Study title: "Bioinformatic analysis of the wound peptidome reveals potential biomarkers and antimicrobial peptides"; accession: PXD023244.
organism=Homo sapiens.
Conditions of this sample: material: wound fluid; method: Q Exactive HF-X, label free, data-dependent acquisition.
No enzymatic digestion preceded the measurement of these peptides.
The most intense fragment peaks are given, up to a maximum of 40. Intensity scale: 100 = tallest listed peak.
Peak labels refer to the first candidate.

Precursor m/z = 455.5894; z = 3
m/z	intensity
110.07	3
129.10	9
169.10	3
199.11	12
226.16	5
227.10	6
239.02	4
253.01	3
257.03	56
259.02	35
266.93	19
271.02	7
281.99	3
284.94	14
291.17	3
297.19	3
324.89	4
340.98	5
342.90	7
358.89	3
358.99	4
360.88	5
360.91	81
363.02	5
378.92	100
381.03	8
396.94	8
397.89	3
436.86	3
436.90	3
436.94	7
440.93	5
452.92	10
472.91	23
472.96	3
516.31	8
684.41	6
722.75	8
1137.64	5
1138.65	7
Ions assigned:
y3+ +KGS 291.17
y5+ +PK 516.31
y7+ +PA 684.41
y12+ 1138.65
b2+ +PE 227.10
a2+ 199.11
Peptide candidates:
  PEPAKSAPAPKKGS, probability 90%
Mods: none
Chemical formula: C60H101N17O19
Calculated monoisotopic mass: 1363.7460 Da
Matched intensity: 8%
Bond coverage: 4 of 13
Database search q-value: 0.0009